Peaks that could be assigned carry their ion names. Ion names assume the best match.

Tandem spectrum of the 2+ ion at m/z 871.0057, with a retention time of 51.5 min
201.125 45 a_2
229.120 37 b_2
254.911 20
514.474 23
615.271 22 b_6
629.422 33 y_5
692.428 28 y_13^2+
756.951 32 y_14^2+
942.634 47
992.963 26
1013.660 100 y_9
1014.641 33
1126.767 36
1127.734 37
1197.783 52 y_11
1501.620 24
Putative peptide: DIEGEALATLVVNKLR [0.90]
Mods: none; Formula: C76H133N21O25; Calculated mass: 1739.9781 Da; Error: +10.7 ppm; Matched intensity: 59%; Bonds covered: 6 of 15; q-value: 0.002; Source protein: Chaperonin GroEL (groL, A0A4V0YRB5); Precursor neutral mass: 1739.997 Da; Cleavage: one end was not made by the enzyme; Stretches of unproven order: D1-I2, G4-E5, A8-V11, V12-R16

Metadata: Sample conditions: material: cells; genotype: wild type; treatment: electron donor: ethanol; dose: 20 mM; medium: sulfate basal medium with cobalt and vitamin B12; time: mid-exponential phase. The enzyme used for digestion was trypsin. Instrument = Orbitrap Exploris 480; fragmentation = HCD.